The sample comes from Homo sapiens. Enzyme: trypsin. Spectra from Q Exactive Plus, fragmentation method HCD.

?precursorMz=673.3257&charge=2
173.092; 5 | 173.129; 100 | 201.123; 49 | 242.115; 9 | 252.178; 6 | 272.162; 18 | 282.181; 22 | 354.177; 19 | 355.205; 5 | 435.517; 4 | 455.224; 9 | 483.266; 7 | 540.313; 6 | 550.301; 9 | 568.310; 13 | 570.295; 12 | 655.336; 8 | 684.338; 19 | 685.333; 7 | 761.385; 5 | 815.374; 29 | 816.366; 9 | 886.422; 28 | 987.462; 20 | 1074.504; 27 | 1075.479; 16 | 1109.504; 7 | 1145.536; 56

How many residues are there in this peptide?
Residue count: 13.

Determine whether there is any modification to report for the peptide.
Yes. Modification list: a heavy SILAC label on R13.

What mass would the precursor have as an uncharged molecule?
The value is 1344.637 Da, the product of (m/z − 1.00728) and 2.

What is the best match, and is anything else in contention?
TVASTAMNSQSSR[Label:13C(6)], near certain, 99%

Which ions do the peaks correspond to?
{"173.129": "a_2", "1145.536": "y_11", "201.123": "b_2", "815.374": "y_7", "886.422": "y_8", "1074.504": "y_10", "987.462": "y_9", "684.338": "y_6", "272.162": "b_3", "570.295": "y_5", "483.266": "y_4", "173.092": "int(TA)", "355.205": "y_3"}

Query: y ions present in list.
y3, y4, y5, y6, y7, y8, y9, y10 and y11.

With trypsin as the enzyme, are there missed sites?
Missed cleavages: none.

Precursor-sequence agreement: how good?
m/z (calc) = 673.3272; error = -2.3 ppm.

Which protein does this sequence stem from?
Chromosome-associated kinesin KIF4A (KIF4A, O95239), residues 199 to 211 (other genes whose proteins hold it: 1).